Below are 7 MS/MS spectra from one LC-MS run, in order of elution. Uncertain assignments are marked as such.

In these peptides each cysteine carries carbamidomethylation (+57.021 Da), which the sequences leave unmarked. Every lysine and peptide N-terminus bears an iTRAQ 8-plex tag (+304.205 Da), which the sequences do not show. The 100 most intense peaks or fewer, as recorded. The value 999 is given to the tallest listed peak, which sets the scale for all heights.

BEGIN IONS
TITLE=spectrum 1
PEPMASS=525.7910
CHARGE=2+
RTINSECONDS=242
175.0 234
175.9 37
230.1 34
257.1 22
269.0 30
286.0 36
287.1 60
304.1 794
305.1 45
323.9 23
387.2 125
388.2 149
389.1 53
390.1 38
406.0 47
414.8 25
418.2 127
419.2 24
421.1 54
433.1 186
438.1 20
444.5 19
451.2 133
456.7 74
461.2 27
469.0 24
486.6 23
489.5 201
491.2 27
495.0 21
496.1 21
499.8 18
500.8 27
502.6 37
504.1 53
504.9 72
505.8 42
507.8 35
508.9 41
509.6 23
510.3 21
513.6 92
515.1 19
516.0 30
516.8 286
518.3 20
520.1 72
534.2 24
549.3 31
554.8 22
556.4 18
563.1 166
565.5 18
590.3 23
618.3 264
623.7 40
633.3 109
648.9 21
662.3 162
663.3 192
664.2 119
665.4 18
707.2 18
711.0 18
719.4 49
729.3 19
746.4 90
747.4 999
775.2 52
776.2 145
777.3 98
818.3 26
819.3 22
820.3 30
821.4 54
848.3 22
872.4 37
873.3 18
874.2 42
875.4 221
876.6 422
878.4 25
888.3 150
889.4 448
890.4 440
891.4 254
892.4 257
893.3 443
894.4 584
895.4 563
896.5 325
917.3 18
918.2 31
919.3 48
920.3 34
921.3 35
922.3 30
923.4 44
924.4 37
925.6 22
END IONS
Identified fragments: none made
First choice: unidentified

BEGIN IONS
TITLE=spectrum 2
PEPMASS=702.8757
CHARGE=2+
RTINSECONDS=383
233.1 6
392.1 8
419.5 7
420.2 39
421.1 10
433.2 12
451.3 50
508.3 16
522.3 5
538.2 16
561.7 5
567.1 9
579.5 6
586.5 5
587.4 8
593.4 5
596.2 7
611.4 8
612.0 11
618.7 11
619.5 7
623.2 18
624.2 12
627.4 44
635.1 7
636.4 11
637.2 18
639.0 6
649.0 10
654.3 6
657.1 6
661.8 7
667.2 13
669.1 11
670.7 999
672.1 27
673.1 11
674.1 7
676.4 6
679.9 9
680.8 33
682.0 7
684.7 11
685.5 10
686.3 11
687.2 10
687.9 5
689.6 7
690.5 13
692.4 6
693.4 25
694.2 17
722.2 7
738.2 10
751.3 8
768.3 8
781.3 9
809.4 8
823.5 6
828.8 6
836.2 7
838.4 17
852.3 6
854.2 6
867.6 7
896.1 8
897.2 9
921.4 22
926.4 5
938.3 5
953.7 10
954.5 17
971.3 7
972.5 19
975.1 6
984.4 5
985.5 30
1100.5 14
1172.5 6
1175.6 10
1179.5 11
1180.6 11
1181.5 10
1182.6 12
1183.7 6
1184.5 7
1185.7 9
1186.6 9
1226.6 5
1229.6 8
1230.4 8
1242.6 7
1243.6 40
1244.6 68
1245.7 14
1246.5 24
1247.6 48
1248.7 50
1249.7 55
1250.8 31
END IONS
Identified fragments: {"451.3": "y1", "985.5": "y6", "420.2": "b1", "421.1": "b1+i"}
First choice: DM[Oxidation]SGGWK (confidence 0.85)

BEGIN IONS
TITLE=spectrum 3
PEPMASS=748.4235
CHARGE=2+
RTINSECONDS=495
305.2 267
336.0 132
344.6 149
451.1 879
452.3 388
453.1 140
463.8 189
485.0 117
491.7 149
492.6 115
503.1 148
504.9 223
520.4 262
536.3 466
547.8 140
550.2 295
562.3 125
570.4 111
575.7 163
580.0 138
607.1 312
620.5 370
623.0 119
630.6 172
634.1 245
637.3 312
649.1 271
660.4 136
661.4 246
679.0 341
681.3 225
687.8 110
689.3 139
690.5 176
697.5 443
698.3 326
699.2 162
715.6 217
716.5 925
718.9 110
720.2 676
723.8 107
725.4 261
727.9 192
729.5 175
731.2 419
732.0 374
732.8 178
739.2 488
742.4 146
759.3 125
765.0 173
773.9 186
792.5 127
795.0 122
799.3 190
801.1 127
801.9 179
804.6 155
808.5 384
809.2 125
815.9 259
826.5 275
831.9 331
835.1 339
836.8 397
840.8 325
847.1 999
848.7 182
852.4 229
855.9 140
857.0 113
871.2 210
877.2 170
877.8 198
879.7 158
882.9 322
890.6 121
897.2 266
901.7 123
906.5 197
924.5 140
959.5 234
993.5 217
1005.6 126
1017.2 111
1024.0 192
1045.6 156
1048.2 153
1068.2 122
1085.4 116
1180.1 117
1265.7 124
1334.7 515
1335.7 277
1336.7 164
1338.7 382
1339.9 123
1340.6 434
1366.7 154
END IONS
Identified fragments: none made
First choice: not identified

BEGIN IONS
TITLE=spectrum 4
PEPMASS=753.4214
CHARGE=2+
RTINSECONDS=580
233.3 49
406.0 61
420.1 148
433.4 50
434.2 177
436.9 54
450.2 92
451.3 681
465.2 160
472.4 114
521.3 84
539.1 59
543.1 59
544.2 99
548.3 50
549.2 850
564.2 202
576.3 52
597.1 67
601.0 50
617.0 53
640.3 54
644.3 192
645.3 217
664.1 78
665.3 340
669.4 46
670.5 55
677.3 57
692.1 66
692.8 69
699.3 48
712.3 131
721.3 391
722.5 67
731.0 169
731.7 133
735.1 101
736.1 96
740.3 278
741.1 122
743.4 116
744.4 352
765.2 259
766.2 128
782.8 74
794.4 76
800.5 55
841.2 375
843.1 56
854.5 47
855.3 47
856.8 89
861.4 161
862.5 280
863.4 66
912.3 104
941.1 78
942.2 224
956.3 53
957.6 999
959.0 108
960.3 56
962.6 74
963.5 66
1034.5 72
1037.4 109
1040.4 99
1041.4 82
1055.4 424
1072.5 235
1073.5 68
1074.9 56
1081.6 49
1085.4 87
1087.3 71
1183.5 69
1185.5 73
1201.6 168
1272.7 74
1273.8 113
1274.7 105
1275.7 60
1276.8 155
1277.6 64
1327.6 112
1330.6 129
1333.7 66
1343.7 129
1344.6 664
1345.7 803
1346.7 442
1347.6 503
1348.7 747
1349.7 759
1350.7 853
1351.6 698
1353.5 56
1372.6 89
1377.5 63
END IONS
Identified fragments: {"451.3": "y1", "564.2": "y2", "665.3": "y3", "794.4": "y4", "957.6": "y5", "1072.5": "y6", "434.2": "b1", "549.2": "b2", "712.3": "b3", "841.2": "b4", "942.2": "b5", "1055.4": "b6", "1037.4": "b6-H2O", "521.3": "a2", "744.4": "parent-H2O^2", "1073.5": "y6+i"}
First choice: EDYETLK (confidence 0.90)

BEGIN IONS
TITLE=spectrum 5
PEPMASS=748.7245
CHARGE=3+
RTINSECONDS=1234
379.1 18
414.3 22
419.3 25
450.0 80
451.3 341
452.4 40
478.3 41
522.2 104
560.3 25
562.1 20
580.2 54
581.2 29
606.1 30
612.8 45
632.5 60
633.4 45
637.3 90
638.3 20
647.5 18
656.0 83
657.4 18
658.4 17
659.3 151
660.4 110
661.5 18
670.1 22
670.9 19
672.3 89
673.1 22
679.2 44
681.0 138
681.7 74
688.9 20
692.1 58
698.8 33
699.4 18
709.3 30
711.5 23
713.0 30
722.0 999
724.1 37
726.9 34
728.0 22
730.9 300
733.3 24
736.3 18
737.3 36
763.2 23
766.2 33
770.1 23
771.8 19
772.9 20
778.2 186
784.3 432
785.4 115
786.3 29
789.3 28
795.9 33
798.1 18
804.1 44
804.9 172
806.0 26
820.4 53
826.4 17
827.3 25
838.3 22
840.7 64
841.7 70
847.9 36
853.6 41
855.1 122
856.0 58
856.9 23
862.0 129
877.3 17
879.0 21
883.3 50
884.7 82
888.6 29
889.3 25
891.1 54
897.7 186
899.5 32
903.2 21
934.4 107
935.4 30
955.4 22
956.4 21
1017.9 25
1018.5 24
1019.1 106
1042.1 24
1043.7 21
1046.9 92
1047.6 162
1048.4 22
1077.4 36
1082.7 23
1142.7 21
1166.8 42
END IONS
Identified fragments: none made
First choice: no reliable match

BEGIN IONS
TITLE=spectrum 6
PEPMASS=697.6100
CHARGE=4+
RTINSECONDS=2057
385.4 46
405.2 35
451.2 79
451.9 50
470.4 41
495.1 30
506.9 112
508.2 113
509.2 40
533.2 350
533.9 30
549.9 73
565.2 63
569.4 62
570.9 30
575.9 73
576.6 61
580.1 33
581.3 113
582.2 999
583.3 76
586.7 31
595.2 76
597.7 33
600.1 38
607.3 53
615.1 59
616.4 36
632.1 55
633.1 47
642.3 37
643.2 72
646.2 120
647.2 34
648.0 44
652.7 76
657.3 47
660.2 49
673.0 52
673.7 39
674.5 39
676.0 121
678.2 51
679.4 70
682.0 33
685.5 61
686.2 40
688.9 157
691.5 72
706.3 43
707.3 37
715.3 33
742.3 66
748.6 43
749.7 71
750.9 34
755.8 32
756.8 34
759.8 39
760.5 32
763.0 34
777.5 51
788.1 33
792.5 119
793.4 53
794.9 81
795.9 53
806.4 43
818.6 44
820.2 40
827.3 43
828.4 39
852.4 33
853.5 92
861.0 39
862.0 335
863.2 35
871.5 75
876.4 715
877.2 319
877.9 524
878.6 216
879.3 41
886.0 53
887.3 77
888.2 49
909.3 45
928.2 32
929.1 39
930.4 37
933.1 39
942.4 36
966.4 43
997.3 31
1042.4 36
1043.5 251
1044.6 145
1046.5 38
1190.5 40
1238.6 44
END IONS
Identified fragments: none made
First choice: unknown

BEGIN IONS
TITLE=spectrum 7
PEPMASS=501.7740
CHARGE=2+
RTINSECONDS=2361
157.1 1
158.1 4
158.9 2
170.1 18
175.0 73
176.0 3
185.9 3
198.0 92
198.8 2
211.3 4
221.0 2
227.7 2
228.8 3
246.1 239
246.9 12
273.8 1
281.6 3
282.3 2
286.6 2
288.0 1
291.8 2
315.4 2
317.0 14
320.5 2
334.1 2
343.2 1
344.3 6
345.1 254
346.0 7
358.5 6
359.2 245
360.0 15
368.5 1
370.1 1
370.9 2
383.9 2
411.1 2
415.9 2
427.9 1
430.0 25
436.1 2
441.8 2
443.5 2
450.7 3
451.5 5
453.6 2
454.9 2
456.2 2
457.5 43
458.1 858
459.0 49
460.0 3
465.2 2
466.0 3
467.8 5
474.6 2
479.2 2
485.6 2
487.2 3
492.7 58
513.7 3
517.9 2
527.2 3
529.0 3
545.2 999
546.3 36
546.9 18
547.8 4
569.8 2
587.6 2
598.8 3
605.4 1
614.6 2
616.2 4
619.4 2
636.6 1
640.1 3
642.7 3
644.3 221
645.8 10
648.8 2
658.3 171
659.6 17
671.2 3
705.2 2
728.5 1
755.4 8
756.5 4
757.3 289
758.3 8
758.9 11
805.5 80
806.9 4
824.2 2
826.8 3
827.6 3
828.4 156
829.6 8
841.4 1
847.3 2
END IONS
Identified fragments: none made
First choice: no reliable match

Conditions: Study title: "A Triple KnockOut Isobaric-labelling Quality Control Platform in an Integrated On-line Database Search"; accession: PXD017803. The sample was taken from Saccharomyces cerevisiae. The study presents a quality control platform for isobaric-tag (TMTpro) quantification built on a Triple Knock-Out yeast digest standard, in which knockout channels reveal ratio compression from ion interference. Labelled standard digests are acquired with different acquisition methods to compare interference and instrument performance. Yeast digests labelled with TMTpro following the SL-TMT protocol; analysed on Orbitrap Fusion/Fusion Lumos by real-time search SPS-MS3 or high-resolution MS2. Enzyme: trypsin. Precursors were fragmented using CID. Fragments were measured at unit resolution, so match them within 0.5 m/z.